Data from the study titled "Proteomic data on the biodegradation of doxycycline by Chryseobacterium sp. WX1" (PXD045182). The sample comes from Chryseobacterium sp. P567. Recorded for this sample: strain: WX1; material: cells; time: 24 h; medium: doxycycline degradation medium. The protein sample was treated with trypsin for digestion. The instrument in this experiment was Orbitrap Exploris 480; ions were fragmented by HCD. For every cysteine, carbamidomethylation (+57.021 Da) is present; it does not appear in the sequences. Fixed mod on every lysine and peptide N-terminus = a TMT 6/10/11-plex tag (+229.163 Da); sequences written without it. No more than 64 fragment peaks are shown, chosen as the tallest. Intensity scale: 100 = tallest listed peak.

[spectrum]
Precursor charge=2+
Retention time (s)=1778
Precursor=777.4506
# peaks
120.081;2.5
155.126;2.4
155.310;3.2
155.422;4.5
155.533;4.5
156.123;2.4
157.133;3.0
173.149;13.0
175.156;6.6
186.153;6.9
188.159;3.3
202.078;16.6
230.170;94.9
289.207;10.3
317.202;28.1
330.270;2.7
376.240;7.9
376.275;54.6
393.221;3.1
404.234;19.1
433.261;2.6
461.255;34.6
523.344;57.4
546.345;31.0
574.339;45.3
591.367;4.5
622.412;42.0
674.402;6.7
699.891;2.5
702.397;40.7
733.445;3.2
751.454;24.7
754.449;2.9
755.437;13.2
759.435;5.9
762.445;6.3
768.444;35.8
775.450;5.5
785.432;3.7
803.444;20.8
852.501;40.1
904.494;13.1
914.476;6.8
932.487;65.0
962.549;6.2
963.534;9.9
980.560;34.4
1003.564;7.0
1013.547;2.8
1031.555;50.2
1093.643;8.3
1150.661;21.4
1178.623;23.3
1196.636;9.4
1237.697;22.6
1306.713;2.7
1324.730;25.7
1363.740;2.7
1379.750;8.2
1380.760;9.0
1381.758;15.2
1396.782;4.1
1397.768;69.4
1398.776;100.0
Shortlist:
- SSGIQTEVFK (prob. 0.99)
Bonds covered: 9 of 9
Order not fixed by the main ion series: none
What each peak is: 230.170 -> tag ion, 932.487 -> b7, 523.344 -> y2, 376.275 -> y1, 1031.555 -> b8, 574.339 -> b4, 622.412 -> y3, 702.397 -> b5, 852.501 -> y5, 768.444 -> p-H2O²⁺, 461.255 -> b3, 980.560 -> y6, 546.345 -> a4, 317.202 -> b1, 751.454 -> y4, 1178.623 -> b9, 1237.697 -> y9, 1150.661 -> y8, 803.444 -> b6, 404.234 -> b2, 904.494 -> a7, 289.207 -> a1, 963.534 -> y6-NH3, 1093.643 -> y7, 376.240 -> a2, 1003.564 -> a8, 914.476 -> b7-H2O, 674.402 -> a5, 962.549 -> y6-H2O, 775.450 -> a6, 785.432 -> b6-H2O, 733.445 -> y4-H2O, 1013.547 -> b8-H2O, 433.261 -> a3, 120.081 -> imm(F)